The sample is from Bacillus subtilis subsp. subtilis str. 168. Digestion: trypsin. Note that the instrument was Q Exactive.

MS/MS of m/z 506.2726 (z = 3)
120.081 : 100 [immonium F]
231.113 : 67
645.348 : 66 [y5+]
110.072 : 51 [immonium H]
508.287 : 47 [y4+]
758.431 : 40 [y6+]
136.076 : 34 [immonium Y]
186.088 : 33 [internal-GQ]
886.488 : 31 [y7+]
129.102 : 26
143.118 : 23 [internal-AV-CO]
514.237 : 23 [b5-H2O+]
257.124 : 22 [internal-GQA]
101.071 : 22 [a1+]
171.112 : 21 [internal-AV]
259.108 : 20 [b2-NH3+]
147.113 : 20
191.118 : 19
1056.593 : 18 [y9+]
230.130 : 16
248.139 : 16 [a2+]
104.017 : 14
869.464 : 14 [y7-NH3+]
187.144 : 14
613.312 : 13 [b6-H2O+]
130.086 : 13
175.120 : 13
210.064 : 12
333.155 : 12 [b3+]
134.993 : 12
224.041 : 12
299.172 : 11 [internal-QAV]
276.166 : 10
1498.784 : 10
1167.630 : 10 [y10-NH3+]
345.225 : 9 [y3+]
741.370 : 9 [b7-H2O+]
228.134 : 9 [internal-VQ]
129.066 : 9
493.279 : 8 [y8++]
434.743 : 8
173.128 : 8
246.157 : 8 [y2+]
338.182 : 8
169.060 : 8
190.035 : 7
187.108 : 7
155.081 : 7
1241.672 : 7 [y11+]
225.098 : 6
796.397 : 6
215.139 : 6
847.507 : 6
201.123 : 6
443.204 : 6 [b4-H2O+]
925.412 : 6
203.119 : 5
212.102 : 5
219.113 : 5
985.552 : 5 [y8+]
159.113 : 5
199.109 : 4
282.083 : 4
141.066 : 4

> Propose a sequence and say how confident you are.
1. QFGQAVQLHYVRA (near certain, 99%)

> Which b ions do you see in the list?
b3.

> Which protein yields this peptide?
Uncharacterized protein YwjB (ywjB, P45862), residues 162 to 174.

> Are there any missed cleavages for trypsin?
The chain stayed uncut after R12, which makes 1.

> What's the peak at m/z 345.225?
The ion y3+ gives the peak at m/z 345.225; it corresponds to the last 3 residues (VRA), charge 1+.